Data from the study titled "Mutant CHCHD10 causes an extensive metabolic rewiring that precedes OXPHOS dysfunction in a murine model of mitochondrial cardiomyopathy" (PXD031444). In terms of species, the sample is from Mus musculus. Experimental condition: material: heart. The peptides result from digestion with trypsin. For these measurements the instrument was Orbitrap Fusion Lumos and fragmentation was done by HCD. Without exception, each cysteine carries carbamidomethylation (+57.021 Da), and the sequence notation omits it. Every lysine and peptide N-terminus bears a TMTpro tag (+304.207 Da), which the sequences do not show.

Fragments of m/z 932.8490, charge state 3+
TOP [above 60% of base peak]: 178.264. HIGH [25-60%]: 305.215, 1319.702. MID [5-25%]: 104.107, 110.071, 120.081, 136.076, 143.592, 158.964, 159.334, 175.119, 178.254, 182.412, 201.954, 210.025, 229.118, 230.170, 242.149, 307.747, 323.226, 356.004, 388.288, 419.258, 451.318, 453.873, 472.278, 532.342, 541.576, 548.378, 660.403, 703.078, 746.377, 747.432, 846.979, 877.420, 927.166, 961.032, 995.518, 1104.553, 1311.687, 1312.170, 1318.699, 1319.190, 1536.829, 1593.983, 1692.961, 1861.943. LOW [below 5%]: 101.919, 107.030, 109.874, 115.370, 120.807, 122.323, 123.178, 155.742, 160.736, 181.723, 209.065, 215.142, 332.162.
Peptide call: NLQSEVEGVKNIMTQNVER
How sure: confident
Mods: only the fixed ones
Elemental formula: C106[13C]14H204N30[15N]4O39S
Matched intensity: 31%
Backbone bonds with an ion: 10 of 18
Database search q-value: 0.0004
Species: Mus musculus
Fragment annotation:
- 305.215: cleaved tag
- 175.119: y1
- 877.420: y7
- 660.403: b3
- 1104.553: y9
- 1311.687: b18²⁺
- 746.377: y6
- 846.979: b10²⁺
- 532.342: b2
- 419.258: b1
- 1536.829: y10
- 927.166: p-NH3³⁺
- 961.032: y14²⁺
- 1692.961: b10
- 747.432: b4